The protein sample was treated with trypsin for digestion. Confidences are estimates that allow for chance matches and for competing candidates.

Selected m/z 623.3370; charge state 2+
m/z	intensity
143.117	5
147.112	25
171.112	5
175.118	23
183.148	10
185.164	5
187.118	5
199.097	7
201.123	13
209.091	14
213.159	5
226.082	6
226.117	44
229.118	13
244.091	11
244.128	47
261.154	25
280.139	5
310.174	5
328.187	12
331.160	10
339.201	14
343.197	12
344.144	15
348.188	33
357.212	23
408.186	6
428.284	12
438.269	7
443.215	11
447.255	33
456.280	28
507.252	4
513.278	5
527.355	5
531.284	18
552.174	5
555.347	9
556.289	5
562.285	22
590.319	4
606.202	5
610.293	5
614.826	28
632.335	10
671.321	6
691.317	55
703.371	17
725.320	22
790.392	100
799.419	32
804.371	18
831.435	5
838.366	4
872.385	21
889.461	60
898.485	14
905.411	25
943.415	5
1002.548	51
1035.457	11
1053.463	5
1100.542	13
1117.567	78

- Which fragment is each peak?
  y7 = 790.392, y10 = 1117.567, y8 = 889.461, y6 = 691.317, y9 = 1002.548, b2 = 244.128, b2-H2O = 226.117, y4 = 447.255, y3 = 348.188, b7 = 799.419, precursor-NH3++ = 614.826, b4 = 456.280, y2 = 261.154, y1 = 147.112, b3 = 357.212, y5 = 562.285, internal VED = 344.144, b3-H2O = 339.201, b8 = 898.485, internal DL-CO = 201.123, y10-NH3 = 1100.542, internal DL = 229.118, a4 = 428.284, internal DLV = 328.187, internal VVED = 443.215, y3-NH3 = 331.160, b5 = 555.347, b4-H2O = 438.269, a5 = 527.355, internal LV = 213.159, internal LV-CO = 185.164

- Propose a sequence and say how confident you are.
  KDLVVEDVSNK (almost certain)

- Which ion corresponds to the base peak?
  Assignment for m/z 790.392: y7, i.e. the last 7 residues (VEDVSNK), charge 1+.